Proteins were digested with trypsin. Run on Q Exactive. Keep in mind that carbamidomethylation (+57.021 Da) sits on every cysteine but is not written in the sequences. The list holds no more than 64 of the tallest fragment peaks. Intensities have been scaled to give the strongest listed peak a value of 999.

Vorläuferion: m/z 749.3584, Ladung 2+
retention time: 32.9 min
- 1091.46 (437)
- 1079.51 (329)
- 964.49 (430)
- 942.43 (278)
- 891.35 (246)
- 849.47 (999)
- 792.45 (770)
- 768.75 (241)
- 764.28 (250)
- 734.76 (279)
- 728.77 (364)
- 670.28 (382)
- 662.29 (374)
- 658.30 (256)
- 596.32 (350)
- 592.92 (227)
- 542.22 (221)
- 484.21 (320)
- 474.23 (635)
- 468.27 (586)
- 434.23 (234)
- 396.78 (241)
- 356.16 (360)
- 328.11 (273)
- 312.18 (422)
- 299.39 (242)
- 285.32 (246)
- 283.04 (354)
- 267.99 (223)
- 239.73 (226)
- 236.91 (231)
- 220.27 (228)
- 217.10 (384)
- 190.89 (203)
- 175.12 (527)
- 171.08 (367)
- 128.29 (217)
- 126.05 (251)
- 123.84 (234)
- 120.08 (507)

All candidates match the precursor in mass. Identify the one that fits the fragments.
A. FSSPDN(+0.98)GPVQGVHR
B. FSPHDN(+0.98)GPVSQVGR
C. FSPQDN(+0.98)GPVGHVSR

A: FSSPDN(+0.98)GPVQGVHR. The b and y ions that match come to 9 for A, 2 for B and 2 for C.

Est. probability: 99%
Assigned peaks: 120.08: immonium F; 175.12: y1; 217.10: b2-H2O; 312.18: y2; 328.11: internal PDN(+0.98); 468.27: y4; 474.23: y9-NH3++; 596.32: y5; 662.29: b13++; 792.45: y7; 849.47: y8; 964.49: y9; 1079.51: y10